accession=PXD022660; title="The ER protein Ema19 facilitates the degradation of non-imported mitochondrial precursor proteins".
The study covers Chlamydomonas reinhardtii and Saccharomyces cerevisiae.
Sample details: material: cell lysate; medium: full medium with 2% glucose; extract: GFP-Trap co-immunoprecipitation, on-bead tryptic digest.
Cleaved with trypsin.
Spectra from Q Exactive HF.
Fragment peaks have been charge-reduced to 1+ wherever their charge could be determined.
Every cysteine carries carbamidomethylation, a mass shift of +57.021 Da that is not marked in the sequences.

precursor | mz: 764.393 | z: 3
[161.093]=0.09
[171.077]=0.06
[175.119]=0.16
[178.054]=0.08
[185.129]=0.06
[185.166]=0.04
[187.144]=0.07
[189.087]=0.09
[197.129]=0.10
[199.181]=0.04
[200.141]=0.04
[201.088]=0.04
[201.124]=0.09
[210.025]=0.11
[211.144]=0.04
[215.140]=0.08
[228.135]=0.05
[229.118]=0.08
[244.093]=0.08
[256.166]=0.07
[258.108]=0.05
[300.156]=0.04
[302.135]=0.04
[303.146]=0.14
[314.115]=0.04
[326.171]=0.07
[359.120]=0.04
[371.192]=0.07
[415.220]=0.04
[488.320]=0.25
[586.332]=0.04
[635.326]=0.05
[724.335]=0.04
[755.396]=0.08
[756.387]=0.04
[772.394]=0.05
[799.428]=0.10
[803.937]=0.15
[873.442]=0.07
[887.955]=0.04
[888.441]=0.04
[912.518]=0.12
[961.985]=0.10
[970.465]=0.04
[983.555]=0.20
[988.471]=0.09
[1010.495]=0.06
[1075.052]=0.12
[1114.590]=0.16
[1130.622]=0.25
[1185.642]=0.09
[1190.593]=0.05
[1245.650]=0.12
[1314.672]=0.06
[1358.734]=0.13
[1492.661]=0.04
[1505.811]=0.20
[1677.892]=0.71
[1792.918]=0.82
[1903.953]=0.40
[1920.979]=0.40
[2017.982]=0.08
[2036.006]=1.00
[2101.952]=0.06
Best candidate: AALDQDATFLDTNRVGDLISR (99%)
Chemical formula: C97H159N29O35 | Theoretical neutral mass: 2290.1553 Da | Explained intensity: 66% | Cleavages seen: 12 of 20 | Protein match: ATP-dependent permease MDL1, mitochondrial (MDL1, P33310) | Order not shown by the fragments: T12-D17, L18-S20
Peak assignments:
y18: 2036.006
y16: 1792.918
y15: 1677.892
y17-NH3: 1903.953
y17: 1920.979
y4: 488.320
y10: 1130.622
y13: 1505.811
y1: 175.119
y14++: 803.937
y12: 1358.734
y19++: 1075.052
y11: 1245.650
internal-IS: 201.124
internal-DQ: 244.093
internal-LD: 229.118
y18-H2O: 2017.982
b3: 256.166
b4: 371.192
internal-AL: 185.129
y16-H2O++: 887.955
internal-ALD: 300.156
internal-DQD: 359.120
y16-NH3++: 888.441